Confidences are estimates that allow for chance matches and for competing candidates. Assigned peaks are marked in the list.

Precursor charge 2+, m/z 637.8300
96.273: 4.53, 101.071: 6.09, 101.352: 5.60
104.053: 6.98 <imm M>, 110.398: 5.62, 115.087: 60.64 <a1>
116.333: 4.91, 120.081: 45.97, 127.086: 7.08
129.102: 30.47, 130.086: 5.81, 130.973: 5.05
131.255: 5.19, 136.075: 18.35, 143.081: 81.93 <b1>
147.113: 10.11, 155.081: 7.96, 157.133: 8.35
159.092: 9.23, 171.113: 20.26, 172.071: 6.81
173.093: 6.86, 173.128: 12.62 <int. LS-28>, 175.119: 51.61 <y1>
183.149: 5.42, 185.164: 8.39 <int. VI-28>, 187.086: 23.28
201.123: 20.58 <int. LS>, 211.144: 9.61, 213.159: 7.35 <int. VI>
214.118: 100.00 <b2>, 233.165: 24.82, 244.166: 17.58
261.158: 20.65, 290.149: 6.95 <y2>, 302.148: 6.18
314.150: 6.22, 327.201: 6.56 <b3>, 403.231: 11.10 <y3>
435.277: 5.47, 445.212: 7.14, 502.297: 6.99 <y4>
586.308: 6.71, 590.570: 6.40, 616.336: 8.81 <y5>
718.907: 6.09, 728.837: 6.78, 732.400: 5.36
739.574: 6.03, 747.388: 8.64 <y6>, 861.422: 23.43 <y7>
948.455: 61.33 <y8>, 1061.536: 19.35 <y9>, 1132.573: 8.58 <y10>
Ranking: {"(carb)-VALSNMNVIDR": "99%"}
Intensity explained: 58% | Order taken from the database: none

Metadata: Sample: Homo sapiens. Sample conditions: material: cultured cells; fraction: HILIC fraction 8. Enzymatic digestion was performed using trypsin. Fragmentation technique: HCD.